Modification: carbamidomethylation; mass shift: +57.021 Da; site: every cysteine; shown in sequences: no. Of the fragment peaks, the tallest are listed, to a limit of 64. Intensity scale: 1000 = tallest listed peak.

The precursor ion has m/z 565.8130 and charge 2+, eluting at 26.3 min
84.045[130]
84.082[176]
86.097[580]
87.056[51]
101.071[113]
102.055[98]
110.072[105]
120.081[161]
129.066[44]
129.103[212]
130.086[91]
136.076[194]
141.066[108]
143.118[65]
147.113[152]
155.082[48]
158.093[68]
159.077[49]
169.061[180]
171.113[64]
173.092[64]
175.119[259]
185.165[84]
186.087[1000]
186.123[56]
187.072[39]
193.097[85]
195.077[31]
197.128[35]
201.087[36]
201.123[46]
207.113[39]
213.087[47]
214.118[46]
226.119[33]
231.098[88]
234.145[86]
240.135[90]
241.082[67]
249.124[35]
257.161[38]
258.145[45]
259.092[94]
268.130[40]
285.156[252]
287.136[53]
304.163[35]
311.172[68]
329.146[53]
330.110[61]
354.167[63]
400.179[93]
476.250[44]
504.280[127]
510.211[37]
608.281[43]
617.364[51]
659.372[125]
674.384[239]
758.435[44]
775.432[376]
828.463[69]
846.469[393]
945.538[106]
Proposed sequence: ANVATGISIER (firm)
Molecular formula: C47H83N15O17
Precursor error: +2.0 ppm
Explained intensity: 64%
Backbone bonds with an ion: 8 of 10
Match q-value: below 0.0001
Protein match: Vitellogenin domain-containing protein (APOB, A0ABI7X5H2)
Protein positions: 192-202
Taxon: Felis catus
Measured neutral mass: 1129.611 Da
Residues whose order the peaks leave open: A1-N2, S8-I9
Fragment assignments: [(84.045, "imm. E-H2O"), (86.097, "imm. L/I"), (87.056, "imm. N"), (102.055, "imm. E"), (141.066, "internal TG-H2O"), (143.118, "internal VA-CO"), (155.082, "internal AT-H2O"), (158.093, "a2"), (159.077, "internal TG"), (169.061, "b2-NH3"), (171.113, "internal VA"), (173.092, "internal AT"), (175.119, "y1"), (186.087, "b2"), (186.123, "internal NV-CO"), (201.123, "internal IS"), (214.118, "internal NV"), (240.135, "internal GIS-H2O"), (257.161, "a3"), (258.145, "internal GIS"), (268.130, "b3-NH3"), (285.156, "b3"), (287.136, "y2-NH3"), (304.163, "y2"), (504.280, "y4"), (617.364, "y5"), (674.384, "y6"), (775.432, "y7"), (828.463, "y8-H2O"), (846.469, "y8"), (945.538, "y9")]

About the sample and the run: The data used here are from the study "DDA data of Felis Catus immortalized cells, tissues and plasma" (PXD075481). The sample originates from Felis catus. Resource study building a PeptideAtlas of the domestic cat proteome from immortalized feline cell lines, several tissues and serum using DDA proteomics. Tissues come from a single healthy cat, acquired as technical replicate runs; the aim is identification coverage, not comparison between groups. Conditions of this sample: material: brain tissue; health: healthy. Digestion protease: trypsin. How were the spectra acquired? On Q Exactive HF, using HCD.